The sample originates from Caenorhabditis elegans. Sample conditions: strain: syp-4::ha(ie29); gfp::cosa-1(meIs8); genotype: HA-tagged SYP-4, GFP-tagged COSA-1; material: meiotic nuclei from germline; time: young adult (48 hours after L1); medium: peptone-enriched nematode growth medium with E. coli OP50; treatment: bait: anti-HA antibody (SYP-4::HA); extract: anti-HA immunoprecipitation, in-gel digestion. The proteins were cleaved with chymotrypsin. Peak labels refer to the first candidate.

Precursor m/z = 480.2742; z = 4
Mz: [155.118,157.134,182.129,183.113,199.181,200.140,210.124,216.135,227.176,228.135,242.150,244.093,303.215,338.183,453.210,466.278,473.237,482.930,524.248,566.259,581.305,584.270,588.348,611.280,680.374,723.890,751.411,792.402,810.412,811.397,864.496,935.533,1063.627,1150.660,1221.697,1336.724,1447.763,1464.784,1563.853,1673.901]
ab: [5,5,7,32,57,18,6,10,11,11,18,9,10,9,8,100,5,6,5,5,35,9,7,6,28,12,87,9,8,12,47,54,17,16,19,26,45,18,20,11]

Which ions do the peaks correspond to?
338.183,y2
466.278,y3
581.305,y4
680.374,y5
751.411,y6
864.496,y7
935.533,y8
1063.627,y9
1150.660,y10
1221.697,y11
1336.724,y12
1464.784,y13
1563.853,y14
227.176,b2
1447.763,y13-NH3
723.890,y13-H2O++
1673.901,y15-H2O
199.181,a2
200.140,int(KA)
216.135,int(SK)
228.135,int(QV)
242.150,int(LQ)
244.093,int(QD)

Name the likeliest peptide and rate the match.
- LLQVQDASKAIAVDKRY (confidence 99%)

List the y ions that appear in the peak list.
y2, y3, y4, y5, y6, y7, y8, y9, y10, y11, y12, y13 and y14.

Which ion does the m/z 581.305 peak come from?
That peak, m/z 581.305, is y4: the last 4 residues (DKRY), charge 1+.

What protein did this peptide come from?
ADP/ATP translocase (Q17407), residues 39 to 55 (shared; other genes: 1).